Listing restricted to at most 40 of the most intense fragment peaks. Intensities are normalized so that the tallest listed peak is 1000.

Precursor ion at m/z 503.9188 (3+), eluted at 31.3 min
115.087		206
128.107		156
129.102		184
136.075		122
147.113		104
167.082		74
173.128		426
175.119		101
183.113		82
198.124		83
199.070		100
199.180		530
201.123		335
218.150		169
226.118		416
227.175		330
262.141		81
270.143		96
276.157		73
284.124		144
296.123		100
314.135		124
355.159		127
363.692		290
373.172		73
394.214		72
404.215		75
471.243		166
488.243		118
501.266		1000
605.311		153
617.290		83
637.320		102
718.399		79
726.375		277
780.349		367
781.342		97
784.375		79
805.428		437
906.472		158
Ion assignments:
147.113	y1
218.150	y2
404.215	y4
501.266	y5
726.375	y7
363.692	y7++
227.175	b2
471.243	b4
784.375	b7
129.102	y1-H2O
201.123	y2-NH3
637.320	b6-H2O
199.180	a2
198.124	internal PQ-CO
226.118	internal PQ
284.124	internal PGE
296.123	internal PSE-H2O
314.135	internal PSE
355.159	internal EPQ
Suggested sequence: ILEDPSEPQPGEAK (secure)
Modifications: none; Elemental formula: C65H104N16O25; Theoretical neutral mass: 1508.7359 Da; Precursor mass error: -0.8 ppm; Share of listed intensity explained: 60%; Protein match: Carnitine O-palmitoyltransferase 1, muscle isoform (CPT1A, A0A3Q1M507); Order not fixed by the main ion series: E3-D4, P5-E7, P8-Q9, G11-E12

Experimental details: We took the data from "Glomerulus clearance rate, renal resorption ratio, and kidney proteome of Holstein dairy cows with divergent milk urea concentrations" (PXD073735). The sample is from Bos taurus. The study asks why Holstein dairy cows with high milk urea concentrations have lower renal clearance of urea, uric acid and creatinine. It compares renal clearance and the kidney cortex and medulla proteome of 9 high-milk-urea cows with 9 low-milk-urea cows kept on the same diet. Conditions of this sample: strain: German Holstein; material: kidney cortex and medulla; medium: total mixed ration, 15% crude protein. Enzyme: trypsin. These spectra were measured on Q Exactive HF.